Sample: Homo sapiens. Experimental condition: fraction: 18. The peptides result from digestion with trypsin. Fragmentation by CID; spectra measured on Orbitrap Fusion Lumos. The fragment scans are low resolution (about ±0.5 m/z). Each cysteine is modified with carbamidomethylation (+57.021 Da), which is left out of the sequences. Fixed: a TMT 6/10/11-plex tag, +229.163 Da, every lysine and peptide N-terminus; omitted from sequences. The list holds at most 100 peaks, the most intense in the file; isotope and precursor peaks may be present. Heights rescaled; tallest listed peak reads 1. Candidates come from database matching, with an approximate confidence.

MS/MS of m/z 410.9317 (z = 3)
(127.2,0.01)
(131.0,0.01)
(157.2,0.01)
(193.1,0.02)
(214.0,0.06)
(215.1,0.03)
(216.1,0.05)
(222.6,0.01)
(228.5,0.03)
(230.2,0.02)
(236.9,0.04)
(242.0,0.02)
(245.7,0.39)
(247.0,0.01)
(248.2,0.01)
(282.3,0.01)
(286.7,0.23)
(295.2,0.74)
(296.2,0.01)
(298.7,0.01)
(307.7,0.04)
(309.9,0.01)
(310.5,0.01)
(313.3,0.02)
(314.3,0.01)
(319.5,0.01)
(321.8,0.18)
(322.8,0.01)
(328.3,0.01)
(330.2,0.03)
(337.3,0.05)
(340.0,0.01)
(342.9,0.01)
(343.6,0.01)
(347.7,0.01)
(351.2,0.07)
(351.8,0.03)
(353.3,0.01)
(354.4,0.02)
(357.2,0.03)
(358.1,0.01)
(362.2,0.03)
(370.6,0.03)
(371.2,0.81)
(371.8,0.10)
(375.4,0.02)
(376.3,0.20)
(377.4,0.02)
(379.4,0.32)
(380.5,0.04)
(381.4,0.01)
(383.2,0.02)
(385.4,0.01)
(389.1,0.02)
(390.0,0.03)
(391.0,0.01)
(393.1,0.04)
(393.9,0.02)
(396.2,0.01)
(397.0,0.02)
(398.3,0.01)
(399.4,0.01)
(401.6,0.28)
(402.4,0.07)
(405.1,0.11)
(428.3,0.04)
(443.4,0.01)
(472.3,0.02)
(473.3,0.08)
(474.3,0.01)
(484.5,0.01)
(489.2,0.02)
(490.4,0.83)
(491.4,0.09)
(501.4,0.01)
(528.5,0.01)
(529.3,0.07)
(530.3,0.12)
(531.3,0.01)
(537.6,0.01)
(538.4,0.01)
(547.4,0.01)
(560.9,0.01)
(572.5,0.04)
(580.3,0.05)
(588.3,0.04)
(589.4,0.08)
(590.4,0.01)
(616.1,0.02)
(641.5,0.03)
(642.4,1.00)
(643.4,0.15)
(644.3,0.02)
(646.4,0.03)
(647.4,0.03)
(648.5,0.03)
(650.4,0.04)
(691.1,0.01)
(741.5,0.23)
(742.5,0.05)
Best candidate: LEGIVNK
Certainty: fairly high
Other contenders: n/a
Modified residues: only the fixed ones
Monoisotopic mass: 1229.7749 Da
Precursor mass error: -1.3 ppm
Intensity explained: 65%
Cleavages seen: 5 of 6
Measured neutral mass: 1229.773 Da
Residues whose order the peaks leave open: L1-E2
Matched peaks: y1 +K = 376.3 | y2 +N = 490.4 | y2^2+ = 245.7 | y3 +V = 589.4 | y3^2+ = 295.2 | y4^2+ +I = 351.8 | b2 +LE = 472.3 | b3 +G = 529.3 | b4 +I = 642.4 | b4^2+ = 321.8 | b5 +V = 741.5 | b5^2+ = 371.2 | b6^2+ +N = 428.3 | y2-NH3 = 473.3 | precursor-H2O^3+ = 405.1 | y1 13C = 377.4 | y2-NH3 13C = 474.3 | y2 13C = 491.4 | y3 13C = 590.4 | b4 13C = 643.4